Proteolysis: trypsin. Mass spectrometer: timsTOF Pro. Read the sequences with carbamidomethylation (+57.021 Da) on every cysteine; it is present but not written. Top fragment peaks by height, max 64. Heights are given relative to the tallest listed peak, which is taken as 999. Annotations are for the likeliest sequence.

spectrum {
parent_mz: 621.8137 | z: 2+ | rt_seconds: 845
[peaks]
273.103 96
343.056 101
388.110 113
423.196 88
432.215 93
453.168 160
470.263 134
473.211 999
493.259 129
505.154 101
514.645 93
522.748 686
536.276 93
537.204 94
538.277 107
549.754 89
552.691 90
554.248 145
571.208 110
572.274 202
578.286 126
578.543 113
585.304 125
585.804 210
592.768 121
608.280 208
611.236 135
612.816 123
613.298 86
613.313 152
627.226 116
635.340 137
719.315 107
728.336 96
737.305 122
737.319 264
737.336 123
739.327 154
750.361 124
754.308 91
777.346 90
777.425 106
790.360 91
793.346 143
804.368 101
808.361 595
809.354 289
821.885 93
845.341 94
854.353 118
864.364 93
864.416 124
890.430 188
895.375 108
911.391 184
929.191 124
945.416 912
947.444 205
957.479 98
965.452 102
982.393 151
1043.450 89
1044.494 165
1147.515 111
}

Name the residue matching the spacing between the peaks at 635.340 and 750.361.
The gap equals 115.021 and corresponds to aspartate (D), which has a residue mass of 115.027.

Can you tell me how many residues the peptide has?
The peptide has 12 residues.

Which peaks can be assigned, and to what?
493.259: y5
608.280: y6
737.336: y7
808.361: y8
945.416: y9
473.211: y9^2
1044.494: y10
522.748: y10^2
572.274: y11^2
635.340: b6
750.361: b7
719.315: y7-H2O
790.360: y8-H2O
890.430: b9-H2O
612.816: prec-H2O^2
613.313: prec-NH3^2
453.168: int(HAED)

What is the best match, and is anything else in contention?
1. VVVHAEDGTTSK: 0.99

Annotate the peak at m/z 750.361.
The peak at m/z 750.361 is b7: the first 7 residues (VVVHAED), charge 1+.

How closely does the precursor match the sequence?
With a calculated m/z of 621.8199, the error comes to -9.9 ppm.

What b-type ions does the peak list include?
b6 and b7.